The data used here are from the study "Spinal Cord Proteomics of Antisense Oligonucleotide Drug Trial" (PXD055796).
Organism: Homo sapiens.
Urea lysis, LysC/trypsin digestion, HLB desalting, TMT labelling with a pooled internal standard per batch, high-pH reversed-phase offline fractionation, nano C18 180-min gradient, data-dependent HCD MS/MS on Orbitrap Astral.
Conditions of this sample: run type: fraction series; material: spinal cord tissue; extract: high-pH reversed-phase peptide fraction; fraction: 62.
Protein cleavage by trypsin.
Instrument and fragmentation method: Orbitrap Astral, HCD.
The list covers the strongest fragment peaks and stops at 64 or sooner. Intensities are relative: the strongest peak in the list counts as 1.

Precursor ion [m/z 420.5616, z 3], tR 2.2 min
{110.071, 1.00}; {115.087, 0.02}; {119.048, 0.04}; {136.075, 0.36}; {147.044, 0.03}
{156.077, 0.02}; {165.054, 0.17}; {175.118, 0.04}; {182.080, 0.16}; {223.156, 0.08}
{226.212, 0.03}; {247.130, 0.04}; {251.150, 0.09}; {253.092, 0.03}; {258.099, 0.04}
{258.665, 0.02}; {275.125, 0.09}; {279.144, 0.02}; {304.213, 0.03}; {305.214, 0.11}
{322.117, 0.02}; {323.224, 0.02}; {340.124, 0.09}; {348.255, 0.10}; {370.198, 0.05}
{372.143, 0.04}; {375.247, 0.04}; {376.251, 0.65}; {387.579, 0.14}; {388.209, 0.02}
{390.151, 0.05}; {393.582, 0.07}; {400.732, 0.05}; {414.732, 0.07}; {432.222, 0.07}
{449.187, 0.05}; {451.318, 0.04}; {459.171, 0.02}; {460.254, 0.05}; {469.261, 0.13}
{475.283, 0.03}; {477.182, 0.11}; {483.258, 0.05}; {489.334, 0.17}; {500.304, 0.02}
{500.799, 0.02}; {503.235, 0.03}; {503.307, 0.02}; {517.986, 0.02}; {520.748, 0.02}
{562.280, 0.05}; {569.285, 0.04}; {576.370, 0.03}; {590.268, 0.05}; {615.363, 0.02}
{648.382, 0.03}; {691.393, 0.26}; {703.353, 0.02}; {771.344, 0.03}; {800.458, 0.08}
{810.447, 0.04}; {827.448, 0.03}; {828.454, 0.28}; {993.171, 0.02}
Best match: (+304.21)-ALSDHHIY
Match probability: 99%
PTMs: a TMTpro tag on the N-terminus
Formula: C51[13C]7H87N13[15N]2O16
Monoisotopic mass: 1258.6631 Da
Intensity explained: 73%
Termini: one end was not made by the enzyme
Peak identities: 110.07: immonium H; 376.25: b1; 136.08: immonium Y; 828.45: b5; 691.39: b4; 489.33: b2; 182.08: y1; 305.21: cleaved tag; 477.18: internal-SDHH; 348.26: a1; 251.15: internal-HI; 340.12: internal-SDH; 275.13: internal-HH; 800.46: a5; 223.16: internal-HI-CO; 432.22: y3; 414.73: b5²⁺; 483.26: b6²⁺; 390.15: internal-DHH; 810.45: b5-H2O; 247.13: internal-HH-CO; 569.29: y4; 771.34: y6; 253.09: internal-DH; 503.24: internal-DHHI; 576.37: b3; 388.21: internal-HHI